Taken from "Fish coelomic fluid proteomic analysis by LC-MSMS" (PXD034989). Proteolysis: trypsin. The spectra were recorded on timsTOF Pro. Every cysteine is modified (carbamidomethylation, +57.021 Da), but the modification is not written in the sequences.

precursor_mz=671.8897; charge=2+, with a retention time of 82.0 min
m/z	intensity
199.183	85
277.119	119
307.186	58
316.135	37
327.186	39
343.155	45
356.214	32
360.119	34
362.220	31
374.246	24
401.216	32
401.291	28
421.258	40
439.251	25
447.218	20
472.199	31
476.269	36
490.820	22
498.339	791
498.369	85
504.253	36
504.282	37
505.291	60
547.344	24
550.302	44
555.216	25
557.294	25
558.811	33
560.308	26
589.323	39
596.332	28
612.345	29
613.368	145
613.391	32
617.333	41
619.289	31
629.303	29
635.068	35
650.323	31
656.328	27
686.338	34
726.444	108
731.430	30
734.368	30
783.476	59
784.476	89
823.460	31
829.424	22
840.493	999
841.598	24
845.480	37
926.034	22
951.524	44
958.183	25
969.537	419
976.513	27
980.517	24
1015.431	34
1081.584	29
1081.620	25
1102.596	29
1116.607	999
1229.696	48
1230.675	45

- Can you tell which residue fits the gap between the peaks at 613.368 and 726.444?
  Subtraction gives 113.076, which matches the residue mass of leucine or isoleucine (L/I) (113.084).

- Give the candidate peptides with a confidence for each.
  IIFEGGIDPLLR [99%]

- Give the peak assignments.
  [(401.291, "y(3) +LLR"), (498.339, "y(4) +P"), (613.368, "y(5) +D"), (726.444, "y(6) +I"), (783.476, "y(7) +G"), (840.493, "y(8) +G"), (969.537, "y(9) +E"), (1116.607, "y(10) +F"), (558.811, "y(10)²⁺"), (1229.696, "y(11) +I"), (374.246, "b(3) +IIF"), (560.308, "b(5) +EG"), (617.333, "b(6) +G"), (596.332, "y(5)-NH3"), (823.460, "y(8)-NH3"), (951.524, "y(9)-H2O"), (476.269, "y(9)-H2O²⁺"), (550.302, "y(10)-NH3²⁺"), (199.183, "a(2)"), (277.119, "int(FE)")]